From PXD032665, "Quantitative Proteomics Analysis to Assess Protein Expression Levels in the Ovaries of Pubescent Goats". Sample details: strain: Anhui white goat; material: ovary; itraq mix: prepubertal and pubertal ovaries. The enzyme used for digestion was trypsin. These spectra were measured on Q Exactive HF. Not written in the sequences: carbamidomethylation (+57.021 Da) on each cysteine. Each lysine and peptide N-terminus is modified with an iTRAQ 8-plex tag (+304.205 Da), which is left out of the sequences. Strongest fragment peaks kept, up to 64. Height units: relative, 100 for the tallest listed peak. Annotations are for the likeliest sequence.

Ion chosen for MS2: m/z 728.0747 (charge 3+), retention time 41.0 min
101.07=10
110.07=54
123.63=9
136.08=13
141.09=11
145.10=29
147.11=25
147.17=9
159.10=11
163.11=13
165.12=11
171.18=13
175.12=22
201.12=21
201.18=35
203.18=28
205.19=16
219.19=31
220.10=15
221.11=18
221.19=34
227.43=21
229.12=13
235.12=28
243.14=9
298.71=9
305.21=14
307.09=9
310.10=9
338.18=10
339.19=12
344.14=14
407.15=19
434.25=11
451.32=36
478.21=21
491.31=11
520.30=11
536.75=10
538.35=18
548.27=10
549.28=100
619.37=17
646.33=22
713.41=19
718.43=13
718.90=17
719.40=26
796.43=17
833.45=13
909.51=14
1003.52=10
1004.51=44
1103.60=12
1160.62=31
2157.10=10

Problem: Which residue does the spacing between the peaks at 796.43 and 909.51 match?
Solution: The observed gap, 113.08, agrees with the residue mass of leucine or isoleucine (L/I), 113.08.

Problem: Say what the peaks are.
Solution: 451.32 -> y1, 538.35 -> y2, 796.43 -> y4, 909.51 -> y5, 520.30 -> b2, 619.37 -> b3, 718.43 -> b4, 833.45 -> b5, 1004.51 -> b8, 1103.60 -> b9, 1160.62 -> b10, 101.07 -> immonium Q, 305.21 -> cleaved tag

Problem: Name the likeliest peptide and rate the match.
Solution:
1) SQVVDGGGVGIIEESK (99%)